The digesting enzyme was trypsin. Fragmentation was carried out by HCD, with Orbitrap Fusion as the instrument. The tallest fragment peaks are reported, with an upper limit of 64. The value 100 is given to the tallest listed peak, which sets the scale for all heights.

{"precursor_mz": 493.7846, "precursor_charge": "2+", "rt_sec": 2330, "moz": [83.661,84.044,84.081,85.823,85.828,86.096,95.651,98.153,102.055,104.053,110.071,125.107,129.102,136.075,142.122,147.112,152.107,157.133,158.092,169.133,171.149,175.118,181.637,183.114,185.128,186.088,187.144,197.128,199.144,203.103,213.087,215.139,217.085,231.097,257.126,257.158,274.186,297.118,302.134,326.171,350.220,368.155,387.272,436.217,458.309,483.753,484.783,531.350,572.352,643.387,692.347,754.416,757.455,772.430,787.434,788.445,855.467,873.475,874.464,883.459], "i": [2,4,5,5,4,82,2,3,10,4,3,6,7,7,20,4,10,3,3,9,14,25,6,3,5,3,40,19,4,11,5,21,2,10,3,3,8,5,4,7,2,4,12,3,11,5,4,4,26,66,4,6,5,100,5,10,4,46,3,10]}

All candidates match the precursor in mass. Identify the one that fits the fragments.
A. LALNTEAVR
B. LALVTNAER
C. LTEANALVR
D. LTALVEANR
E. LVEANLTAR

Result: C, LTEANALVR. Matched b and y fragment ions: 4 for A, 3 for B, 9 for C, 4 for D and 2 for E.

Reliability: confident, 99%
Annotated peaks: {"175.118": "y(1)", "274.186": "y(2)", "387.272": "y(3)", "458.309": "y(4)", "572.352": "y(5)", "643.387": "y(6)", "772.430": "y(7)", "873.475": "y(8)", "215.139": "b(2)", "158.092": "y(1)-17", "257.158": "y(2)-17", "754.416": "y(7)-18", "855.467": "y(8)-18", "197.128": "b(2)-18", "326.171": "b(3)-18", "187.144": "a(2)", "484.783": "precursor-18(2+)", "157.133": "int(AL-28)", "185.128": "int(AL)", "186.088": "int(AN)", "203.103": "int(TE-28)", "213.087": "int(TE-18)", "231.097": "int(TE)", "257.126": "int(ANA)", "302.134": "int(TEA)", "84.044": "imm. E-18", "86.096": "imm. L/I", "102.055": "imm. E"}